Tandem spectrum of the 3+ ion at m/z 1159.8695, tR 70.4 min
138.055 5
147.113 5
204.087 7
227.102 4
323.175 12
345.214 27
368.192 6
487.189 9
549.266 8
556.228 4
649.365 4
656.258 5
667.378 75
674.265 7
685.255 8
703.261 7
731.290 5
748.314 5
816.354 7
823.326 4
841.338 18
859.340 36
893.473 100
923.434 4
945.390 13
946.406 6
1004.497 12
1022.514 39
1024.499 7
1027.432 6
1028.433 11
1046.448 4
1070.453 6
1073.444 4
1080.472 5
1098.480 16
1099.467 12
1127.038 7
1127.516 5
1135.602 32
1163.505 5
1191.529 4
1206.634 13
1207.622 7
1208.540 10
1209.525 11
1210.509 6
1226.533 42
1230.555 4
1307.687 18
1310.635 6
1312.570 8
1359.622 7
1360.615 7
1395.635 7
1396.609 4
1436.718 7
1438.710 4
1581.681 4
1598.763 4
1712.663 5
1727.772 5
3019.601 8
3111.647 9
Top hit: SSEGPSEGQPAAQPEMESELETALEPEPPQPTK [very likely, 90%]
Modifications: none | Calculated monoisotopic mass: 3476.5777 Da | Precursor error: +2.6 ppm | Explained intensity: 66% | Backbone bonds with an ion: 15 of 32 | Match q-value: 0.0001 | Protein: Caveolae-associated protein 3 (Cavin3, Q91VJ2) | Protein positions: 214-246
Fragment ions:
mz,ion
147.113,y1
227.102,internal PE
345.214,y3
368.192,internal QPAA
487.189,internal PEME
549.266,internal PEPPQ
649.365,y6-H2O
656.258,b7-H2O
667.378,y6
674.265,b7
703.261,internal PEMESE
731.290,b8
841.338,b9-H2O
859.340,b9
893.473,y8
1004.497,y9-H2O
1022.514,y9
1027.432,b11
1080.472,b12-H2O
1098.480,b12
1135.602,y10
1206.634,y11
1226.533,b13
1307.687,y12
1436.718,y13

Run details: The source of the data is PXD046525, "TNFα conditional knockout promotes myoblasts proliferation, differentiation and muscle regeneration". The specimen is from Mus musculus. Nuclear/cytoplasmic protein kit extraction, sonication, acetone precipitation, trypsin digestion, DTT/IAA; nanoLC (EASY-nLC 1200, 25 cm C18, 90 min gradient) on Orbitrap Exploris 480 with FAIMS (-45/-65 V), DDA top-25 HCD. Experimental condition: material: primary myoblasts; genotype: floxed control (Tnf flox); time: 2 days differentiation; extract: nuclear protein fraction. The digesting enzyme was trypsin. Mass spectrometer: Orbitrap Exploris 480. Fragmentation method: HCD.